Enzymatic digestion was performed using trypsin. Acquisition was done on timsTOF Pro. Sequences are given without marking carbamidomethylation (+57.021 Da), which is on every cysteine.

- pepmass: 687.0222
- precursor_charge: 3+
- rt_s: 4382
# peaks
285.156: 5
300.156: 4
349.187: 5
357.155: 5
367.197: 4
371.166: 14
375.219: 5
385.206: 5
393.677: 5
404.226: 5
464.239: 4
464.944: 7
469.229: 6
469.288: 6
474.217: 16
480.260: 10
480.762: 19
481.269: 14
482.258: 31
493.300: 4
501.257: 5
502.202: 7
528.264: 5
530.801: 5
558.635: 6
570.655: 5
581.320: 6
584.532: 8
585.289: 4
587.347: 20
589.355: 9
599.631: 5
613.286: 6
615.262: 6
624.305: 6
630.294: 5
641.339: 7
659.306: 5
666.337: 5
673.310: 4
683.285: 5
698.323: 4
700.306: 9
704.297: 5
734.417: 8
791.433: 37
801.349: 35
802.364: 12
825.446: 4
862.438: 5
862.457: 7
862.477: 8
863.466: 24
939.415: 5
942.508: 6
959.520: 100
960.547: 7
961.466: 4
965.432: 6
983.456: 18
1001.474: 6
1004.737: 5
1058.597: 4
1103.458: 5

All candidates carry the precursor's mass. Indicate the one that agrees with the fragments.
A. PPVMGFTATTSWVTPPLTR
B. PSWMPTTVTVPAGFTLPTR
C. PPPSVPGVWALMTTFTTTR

The answer is B. Looking at matched b and y ions, we get 0 for A, 11 for B and 0 for C.

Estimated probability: 0.99
What each peak is: b3 = 371.17, y9++ = 480.26, b4 = 502.20, y5 = 587.35, b6 = 700.31, y6 = 734.42, y7 = 791.43, b7 = 801.35, y8 = 862.48, y9-NH3 = 942.51, y9 = 959.52, b9-H2O = 983.46, b9 = 1001.47, y10 = 1058.60